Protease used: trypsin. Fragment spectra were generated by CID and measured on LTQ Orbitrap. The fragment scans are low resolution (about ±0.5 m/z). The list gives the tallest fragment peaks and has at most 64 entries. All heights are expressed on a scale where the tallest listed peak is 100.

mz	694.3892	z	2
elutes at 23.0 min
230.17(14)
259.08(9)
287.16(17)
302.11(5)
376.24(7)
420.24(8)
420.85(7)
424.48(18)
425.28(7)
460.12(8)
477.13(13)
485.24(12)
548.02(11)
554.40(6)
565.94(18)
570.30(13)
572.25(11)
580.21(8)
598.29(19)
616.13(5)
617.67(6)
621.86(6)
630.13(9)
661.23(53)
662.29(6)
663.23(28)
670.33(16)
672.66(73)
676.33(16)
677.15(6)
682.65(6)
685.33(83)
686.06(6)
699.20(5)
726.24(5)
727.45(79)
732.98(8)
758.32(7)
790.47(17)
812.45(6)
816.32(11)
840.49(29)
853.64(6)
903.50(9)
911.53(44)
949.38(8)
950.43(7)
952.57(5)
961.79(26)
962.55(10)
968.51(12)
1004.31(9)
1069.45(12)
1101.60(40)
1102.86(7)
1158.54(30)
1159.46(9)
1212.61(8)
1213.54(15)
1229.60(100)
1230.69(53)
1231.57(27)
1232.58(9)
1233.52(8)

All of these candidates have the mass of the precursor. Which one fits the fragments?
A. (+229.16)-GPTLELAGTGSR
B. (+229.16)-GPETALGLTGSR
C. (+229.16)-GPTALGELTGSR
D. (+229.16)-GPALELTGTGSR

A.

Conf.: 0.99
Marked peaks: 685.33 (p-H2O++), 727.45 (b5), 661.23 (y7), 911.53 (b7), 1101.60 (y11), 840.49 (b6), 598.29 (b4), 790.47 (y8), 287.16 (b1), 1213.54 (b11), 570.30 (a4), 477.13 (y5), 1069.45 (b9), 968.51 (b8), 485.24 (b3), 548.02 (y6), 903.50 (y9), 1004.31 (y10), 259.08 (a1), 580.21 (b4-H2O), 460.12 (y5-NH3), 420.24 (y4), 812.45 (a6), 662.29 (y7 iso1), 302.11 (y3-NH3)